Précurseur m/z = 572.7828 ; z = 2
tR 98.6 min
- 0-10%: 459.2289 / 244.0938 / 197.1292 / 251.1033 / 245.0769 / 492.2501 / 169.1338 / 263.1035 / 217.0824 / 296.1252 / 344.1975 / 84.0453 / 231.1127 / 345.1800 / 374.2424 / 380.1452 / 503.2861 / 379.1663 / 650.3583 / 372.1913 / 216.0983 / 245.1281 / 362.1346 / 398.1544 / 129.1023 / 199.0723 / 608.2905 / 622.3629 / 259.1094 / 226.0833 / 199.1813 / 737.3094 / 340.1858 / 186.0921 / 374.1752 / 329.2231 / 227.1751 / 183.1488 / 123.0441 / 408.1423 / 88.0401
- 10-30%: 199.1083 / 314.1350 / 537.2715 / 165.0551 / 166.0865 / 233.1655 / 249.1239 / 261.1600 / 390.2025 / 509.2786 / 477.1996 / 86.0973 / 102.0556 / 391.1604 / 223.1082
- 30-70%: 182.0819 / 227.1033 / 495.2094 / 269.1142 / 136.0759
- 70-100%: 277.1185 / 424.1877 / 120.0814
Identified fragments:
y1 +Y: 182.0819
y2 +S: 269.1142
y3 +E: 398.1544
y4 +P: 495.2094
y5 +I: 608.2905
b2 +FE: 277.1185
b3 +F: 424.1877
b4 +I: 537.2715
b5 +I: 650.3583
y2-H2O: 251.1033
y3-H2O: 380.1452
y4-H2O: 477.1996
b2-H2O: 259.1094
a2: 249.1239
a4: 509.2786
a5: 622.3629
ES-H2O internal: 199.0723
PE-CO internal: 199.1083
II-CO internal: 199.1813
ES internal: 217.0824
PE internal: 227.1033
II internal: 227.1751
FI-CO internal: 233.1655
FI internal: 261.1600
PES-H2O internal: 296.1252
PES internal: 314.1350
IPE internal: 340.1858
EFI-H2O internal: 372.1913
FII internal: 374.2424
EFI internal: 390.2025
EFII internal: 503.2861
immonium E-H2O: 84.0453
immonium L/I: 86.0973
immonium E: 102.0556
immonium F: 120.0814
immonium Y: 136.0759
Rank 1: FEFIIPESY (almost certain, 99%)
PTMs: none; Monoisotopic mass: 1143.5488 Da; Mass error: +1.9 ppm; Cleavages seen: 7 of 8; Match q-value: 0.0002; Protein match: Transcriptional regulator Kaiso (ZBTB33, Q86T24); Species: Homo sapiens; Measured neutral mass: 1143.551 Da; Order not fixed by the main ion series: F1-E2

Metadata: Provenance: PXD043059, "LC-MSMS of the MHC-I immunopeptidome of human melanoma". The sample was obtained from Homo sapiens. Protease: none. Data were collected on orbitrap.